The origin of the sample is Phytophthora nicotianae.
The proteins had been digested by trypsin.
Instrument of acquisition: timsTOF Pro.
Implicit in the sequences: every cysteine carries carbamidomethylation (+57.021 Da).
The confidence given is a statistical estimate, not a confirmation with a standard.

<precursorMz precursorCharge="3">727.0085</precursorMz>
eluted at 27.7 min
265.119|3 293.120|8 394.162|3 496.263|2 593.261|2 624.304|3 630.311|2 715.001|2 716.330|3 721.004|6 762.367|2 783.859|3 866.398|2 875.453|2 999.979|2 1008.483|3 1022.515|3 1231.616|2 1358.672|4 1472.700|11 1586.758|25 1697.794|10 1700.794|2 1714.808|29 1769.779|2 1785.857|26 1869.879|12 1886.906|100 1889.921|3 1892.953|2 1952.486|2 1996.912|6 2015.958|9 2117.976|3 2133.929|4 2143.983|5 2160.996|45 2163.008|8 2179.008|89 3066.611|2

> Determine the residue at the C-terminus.
The residue is lysine (K).

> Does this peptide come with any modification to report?
Nope.

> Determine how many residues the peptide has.
19 amino acid residues.

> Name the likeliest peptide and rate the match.
YETAQNNGAAHFLEHMAFK, 99%

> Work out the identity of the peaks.
- 265.119: a2+
- 394.162: b3+
- 496.263: y4+
- 593.261: b5+
- 721.004: prec-H2O+++
- 762.367: y6+
- 875.453: y7+
- 999.979: y18-NH3++
- 1008.483: y18++
- 1022.515: y8+
- 1358.672: y12+
- 1472.700: y13+
- 1586.758: y14+
- 1697.794: y15-NH3+
- 1714.808: y15+
- 1785.857: y16+
- 1869.879: y17-NH3+
- 1886.906: y17+
- 2015.958: y18+
- 2179.008: prec+

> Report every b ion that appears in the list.
b3 and b5.

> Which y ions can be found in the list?
y4, y6, y7, y8, y12, y13, y14, y15, y16, y17 and y18.

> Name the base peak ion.
mz=1886.906; ion=y17+; description=the last 17 residues (TAQNNGAAHFLEHMAFK), charge 1+